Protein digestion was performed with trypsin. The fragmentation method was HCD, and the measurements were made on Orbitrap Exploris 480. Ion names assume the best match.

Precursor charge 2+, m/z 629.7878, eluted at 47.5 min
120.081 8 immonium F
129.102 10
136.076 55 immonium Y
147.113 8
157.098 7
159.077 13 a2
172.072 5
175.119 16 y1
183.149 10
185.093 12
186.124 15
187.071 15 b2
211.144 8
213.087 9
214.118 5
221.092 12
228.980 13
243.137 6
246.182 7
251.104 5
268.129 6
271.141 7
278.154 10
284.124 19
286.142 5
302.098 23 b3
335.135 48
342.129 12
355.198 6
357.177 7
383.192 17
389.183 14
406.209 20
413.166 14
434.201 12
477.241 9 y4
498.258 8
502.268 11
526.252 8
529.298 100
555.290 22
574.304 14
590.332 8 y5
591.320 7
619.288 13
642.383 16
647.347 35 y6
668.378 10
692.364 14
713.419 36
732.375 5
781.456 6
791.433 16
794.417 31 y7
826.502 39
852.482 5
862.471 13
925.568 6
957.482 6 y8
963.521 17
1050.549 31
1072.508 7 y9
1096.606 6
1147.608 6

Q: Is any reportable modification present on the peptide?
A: No, none.

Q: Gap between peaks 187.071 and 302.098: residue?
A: They sit 115.027 apart, and that matches aspartate (D) (residue mass 115.027).

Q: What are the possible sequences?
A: DADYFGLSSQR (confident, 99%)
Probably co-isolated: YGNVIAIPGEVK (2+), giving 147.113 y1, 221.092 b2, 246.182 y2, 335.135 b3, 434.201 b4, 529.298 y5, 642.383 y6, 713.419 y7, 826.502 y8, 925.568 y9